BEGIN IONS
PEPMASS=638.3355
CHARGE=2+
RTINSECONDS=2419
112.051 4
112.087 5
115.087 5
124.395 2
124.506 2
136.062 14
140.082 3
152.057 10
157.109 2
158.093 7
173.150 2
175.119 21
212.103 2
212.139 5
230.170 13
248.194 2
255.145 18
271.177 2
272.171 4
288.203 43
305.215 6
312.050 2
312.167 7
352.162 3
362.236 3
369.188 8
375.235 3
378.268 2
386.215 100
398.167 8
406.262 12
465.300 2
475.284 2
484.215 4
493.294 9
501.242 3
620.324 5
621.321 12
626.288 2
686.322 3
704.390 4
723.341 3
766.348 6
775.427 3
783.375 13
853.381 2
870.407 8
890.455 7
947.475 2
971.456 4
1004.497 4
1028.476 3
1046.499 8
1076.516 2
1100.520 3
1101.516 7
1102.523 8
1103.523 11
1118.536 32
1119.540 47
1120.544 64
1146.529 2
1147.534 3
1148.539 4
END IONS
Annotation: y1 (175.119) | y2 (272.171) | y4 (386.215) | y5 (501.242) | y8 (686.322) | y9 (783.375) | y10 (870.407) | b1 (406.262) | b2 (493.294) | b5 (704.390) | b6 (775.427) | b7 (890.455) | b8 (947.475) | b9 (1004.497) | y1-H2O (157.109) | y1-NH3 (158.093) | y2-NH3 (255.145) | y3-NH3 (312.167) | y4-NH3 (369.188) | y5-NH3 (484.215) | y9-NH3 (766.348) | y10-NH3 (853.381) | b2-H2O (475.284) | a1 (378.268) | a2 (465.300) | internal-PGG (212.103) | internal-PGGAD (398.167) | immonium R-NH3 (112.087) | tag ion (305.215)
Candidate sequences:
1) (+304.21)-TSPGGADGGPR, 99%
Mods: a TMTpro tag on the N-terminus
Elemental formula: C46[13C]7H87N15[15N]2O19
Precursor mass error: +1.9 ppm
Share of listed intensity explained: 45%
Backbone bonds with an ion: 9 of 10
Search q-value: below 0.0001
Taxon: Homo sapiens
Residues the ladder does not order: none

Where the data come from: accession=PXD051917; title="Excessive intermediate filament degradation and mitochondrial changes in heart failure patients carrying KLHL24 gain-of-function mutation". This sample is of Homo sapiens origin. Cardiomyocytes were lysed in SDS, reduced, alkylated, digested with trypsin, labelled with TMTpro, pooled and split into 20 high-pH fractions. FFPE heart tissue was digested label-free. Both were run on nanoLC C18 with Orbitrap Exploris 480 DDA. Enzymatic digestion was performed using trypsin. The instrument was Orbitrap Exploris 480, and the fragmentation method was HCD.